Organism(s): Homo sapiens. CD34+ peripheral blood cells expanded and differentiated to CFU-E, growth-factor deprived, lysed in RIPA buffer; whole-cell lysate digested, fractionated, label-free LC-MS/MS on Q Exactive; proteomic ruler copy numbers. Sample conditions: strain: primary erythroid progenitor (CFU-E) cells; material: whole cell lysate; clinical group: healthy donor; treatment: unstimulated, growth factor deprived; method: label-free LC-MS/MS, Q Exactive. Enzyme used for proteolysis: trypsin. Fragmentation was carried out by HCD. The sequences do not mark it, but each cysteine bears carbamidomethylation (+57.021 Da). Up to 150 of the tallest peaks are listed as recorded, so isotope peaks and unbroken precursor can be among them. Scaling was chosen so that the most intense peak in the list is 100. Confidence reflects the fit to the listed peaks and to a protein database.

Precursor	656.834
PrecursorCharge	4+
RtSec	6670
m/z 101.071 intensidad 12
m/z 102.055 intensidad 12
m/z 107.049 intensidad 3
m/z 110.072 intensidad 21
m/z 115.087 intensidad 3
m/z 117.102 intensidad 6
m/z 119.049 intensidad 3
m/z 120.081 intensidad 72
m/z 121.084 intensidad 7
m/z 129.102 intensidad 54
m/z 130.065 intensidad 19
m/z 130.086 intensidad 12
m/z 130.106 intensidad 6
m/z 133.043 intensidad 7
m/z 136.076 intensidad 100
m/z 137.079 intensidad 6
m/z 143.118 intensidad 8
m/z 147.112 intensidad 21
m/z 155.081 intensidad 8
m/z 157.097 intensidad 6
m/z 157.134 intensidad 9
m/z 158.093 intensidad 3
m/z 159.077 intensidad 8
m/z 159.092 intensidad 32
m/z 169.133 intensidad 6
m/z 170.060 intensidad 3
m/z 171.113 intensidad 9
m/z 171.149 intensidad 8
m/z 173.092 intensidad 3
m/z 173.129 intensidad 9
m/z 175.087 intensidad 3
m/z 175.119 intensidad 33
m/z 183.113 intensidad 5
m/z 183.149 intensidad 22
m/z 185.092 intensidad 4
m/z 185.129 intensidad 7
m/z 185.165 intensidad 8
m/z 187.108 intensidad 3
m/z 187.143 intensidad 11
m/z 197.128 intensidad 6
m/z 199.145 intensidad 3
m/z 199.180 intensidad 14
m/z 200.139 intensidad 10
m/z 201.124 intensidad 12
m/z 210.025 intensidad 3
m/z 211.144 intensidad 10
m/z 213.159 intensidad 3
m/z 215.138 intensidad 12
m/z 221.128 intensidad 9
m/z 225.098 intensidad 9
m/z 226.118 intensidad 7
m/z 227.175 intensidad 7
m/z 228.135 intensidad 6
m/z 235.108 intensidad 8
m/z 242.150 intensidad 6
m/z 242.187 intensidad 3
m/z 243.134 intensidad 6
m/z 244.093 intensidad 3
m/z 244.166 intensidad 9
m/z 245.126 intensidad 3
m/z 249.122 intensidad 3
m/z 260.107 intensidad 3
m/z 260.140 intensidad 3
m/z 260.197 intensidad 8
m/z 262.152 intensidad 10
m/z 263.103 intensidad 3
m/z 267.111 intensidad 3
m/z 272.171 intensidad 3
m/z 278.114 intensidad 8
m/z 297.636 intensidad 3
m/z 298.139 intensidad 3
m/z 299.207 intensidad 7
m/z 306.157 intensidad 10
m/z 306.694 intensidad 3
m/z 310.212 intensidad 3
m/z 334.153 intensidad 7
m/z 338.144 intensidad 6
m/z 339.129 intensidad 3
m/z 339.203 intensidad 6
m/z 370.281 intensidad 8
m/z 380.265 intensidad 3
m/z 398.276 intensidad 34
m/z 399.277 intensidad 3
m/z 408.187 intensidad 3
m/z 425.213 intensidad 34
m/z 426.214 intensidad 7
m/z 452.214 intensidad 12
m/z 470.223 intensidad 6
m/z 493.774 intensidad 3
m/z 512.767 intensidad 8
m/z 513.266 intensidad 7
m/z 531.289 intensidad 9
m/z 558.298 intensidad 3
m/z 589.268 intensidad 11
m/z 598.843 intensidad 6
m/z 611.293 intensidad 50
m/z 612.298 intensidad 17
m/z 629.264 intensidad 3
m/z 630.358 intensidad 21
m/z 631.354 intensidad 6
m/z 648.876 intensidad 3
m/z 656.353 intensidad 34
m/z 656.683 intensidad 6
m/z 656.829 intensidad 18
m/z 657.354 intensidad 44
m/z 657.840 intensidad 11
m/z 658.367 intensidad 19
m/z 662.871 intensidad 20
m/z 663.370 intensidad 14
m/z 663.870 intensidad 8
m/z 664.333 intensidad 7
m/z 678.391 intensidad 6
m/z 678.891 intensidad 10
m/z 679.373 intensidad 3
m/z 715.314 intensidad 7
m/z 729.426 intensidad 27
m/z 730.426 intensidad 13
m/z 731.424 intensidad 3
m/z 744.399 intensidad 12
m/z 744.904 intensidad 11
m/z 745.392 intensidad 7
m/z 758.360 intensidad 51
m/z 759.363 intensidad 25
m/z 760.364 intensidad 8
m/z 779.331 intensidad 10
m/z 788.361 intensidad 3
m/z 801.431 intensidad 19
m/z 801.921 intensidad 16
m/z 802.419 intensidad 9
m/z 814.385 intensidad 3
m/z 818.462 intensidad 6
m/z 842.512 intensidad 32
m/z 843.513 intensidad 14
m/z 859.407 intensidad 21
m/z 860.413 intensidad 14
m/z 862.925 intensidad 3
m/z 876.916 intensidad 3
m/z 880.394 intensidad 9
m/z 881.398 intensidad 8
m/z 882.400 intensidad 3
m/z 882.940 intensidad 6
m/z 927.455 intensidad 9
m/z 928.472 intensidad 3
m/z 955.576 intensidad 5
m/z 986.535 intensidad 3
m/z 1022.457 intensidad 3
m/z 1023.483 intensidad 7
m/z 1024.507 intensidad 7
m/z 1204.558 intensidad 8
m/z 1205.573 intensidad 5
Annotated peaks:
101.07	imm(Q)
102.06	imm(E)
110.07	imm(H)
120.08	imm(F)
121.08	imm(F) iso1
136.08	imm(Y)
137.08	imm(Y) iso1
143.12	internal-AV-CO
155.08	internal-PG
158.09	y1-NH3
159.09	imm(W)
169.13	internal-VP-CO
171.11	internal-AV
171.15	internal-VV-CO
175.12	y1
183.11	b2-NH3
183.15	internal-PL-CO
197.13	internal-VP
199.15	internal-VV
200.14	b2
211.14	internal-PL
221.13	internal-TF-CO
226.12	internal-GPA
242.15	internal-LQ
245.13	y2-NH3
249.12	internal-TF
262.15	y2
267.11	internal-EH
278.11	internal-YN
297.64	y4-NH3++
298.14	internal-PAE
299.21	b3
306.16	internal-FW-CO
334.15	internal-FW
338.14	internal-AEH
339.20	internal-PLQ
370.28	a4
380.27	b4-H2O
398.28	b4
399.28	b4 iso1
408.19	y3-NH3
425.21	y3
426.21	y3 iso1
452.21	internal-PGPAE
493.77	b10++
589.27	internal-PGPAEH
598.84	b12++
611.29	y4
612.30	y4 iso1
662.87	b13++
663.37	b13++ iso1
663.87	b13++ iso2
744.40	b14++
744.90	b14++ iso1
758.36	y5
759.36	y5 iso1
760.36	y5 iso2
801.43	b15++
859.41	y6
860.41	y6 iso1
986.54	b10
Leading candidate: KAVVPGPAEHPLQYNYTFWYSR picked at isotope +1
Confidence: 0.90
PTMs: none | Chemical formula: C125H175N31O32 | Monoisotopic mass: 2622.3019 Da | From protein: Eukaryotic translation initiation factor 4E type 2 (EIF4E2, O60573) | Protein positions: 45-66 | Residues whose order the peaks leave open: K1-A2, P5-H10, P11-L12